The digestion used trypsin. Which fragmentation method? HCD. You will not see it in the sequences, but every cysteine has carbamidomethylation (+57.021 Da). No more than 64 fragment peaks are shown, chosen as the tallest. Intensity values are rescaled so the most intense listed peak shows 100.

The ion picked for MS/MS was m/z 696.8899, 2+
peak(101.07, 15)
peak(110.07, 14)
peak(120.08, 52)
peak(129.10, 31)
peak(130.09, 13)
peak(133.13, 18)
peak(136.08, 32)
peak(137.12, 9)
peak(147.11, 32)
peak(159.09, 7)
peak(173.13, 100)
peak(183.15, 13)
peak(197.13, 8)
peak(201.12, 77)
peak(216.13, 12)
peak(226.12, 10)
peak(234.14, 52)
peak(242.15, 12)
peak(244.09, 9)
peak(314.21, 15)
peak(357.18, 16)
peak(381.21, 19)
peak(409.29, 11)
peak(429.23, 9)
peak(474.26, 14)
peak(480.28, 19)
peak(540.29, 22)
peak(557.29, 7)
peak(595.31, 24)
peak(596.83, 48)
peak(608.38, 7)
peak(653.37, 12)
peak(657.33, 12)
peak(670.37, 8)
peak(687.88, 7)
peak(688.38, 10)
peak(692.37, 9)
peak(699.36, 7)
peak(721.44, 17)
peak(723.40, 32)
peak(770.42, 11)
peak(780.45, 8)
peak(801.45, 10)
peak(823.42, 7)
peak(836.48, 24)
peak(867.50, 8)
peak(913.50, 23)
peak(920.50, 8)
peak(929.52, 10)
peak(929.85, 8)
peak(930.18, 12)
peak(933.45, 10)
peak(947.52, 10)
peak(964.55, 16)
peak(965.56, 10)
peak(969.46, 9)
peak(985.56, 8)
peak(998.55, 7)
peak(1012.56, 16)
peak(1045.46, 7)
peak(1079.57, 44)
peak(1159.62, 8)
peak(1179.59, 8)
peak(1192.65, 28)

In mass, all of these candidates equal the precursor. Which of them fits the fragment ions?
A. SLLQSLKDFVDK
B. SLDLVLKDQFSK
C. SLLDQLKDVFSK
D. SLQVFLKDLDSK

C: SLLDQLKDVFSK. Ion types: b and y; matched: 8 for A, 11 for B, 21 for C and 7 for D.

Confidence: 0.99
Labelled peaks: immonium Q 101.07; immonium F 120.08; y1-H2O 129.10; y1-NH3 130.09; y1 147.11; a2 173.13; b2 201.12; y2-H2O 216.13; y2 234.14; QL internal 242.15; DQ internal 244.09; b3 314.21; LDQ internal 357.18; y3 381.21; b4 429.23; y8-NH3 2+ 474.26; y4 480.28; y9 2+ 540.29; b5 557.29; y5 595.31; y10 2+ 596.83; y11 2+ 653.37; b6 670.37; precursor-H2O 2+ 687.88; precursor-NH3 2+ 688.38; y6 723.40; b7-H2O 780.45; y7 836.48; b8 913.50; y8-NH3 947.52; y8 964.55; b9 1012.56; y9 1079.57; b10 1159.62; y10 1192.65